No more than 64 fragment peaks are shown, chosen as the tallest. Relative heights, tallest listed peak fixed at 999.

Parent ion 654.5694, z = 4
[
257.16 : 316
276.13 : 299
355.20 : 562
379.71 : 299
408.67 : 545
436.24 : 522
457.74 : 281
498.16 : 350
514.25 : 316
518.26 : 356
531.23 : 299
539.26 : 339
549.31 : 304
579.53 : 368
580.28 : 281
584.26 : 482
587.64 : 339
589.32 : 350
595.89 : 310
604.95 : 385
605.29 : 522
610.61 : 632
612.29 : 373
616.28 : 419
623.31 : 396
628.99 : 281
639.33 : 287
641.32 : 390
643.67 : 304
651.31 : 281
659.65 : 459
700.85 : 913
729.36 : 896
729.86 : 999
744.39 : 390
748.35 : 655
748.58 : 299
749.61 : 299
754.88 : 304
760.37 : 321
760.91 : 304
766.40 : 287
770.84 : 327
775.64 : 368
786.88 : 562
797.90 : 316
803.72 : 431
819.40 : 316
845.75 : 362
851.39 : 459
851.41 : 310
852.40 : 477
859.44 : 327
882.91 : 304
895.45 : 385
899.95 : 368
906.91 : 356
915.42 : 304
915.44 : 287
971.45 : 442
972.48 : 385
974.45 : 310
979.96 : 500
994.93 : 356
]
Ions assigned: 549.31 y5, 700.85 y12^2+, 729.36 y13^2+ +G, 786.88 y14^2+ +D, 851.39 y15^2+ +E, 915.42 y16^2+ +Q, 659.65 y17^3+ +F, 257.16 b2 +QK, 457.74 b8^2+, 819.40 y15-64^2+, 906.91 y16-17^2+, 979.96 y17-18^2+, 518.26 IFQE internal, 729.86 y13^2+ isotope
Peptide matches:
  QKPDGIFQEDGPVIHQ(+0.98)EM(+15.99)IGGFR (0.75)
Measured neutral mass: 2614.248 Da

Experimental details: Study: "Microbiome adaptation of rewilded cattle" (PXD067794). Origin (species): Bos taurus. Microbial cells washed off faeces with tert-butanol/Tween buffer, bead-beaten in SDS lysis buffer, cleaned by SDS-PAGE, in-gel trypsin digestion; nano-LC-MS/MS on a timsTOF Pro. Cleavage enzyme: trypsin. Note that the instrument was timsTOF Pro.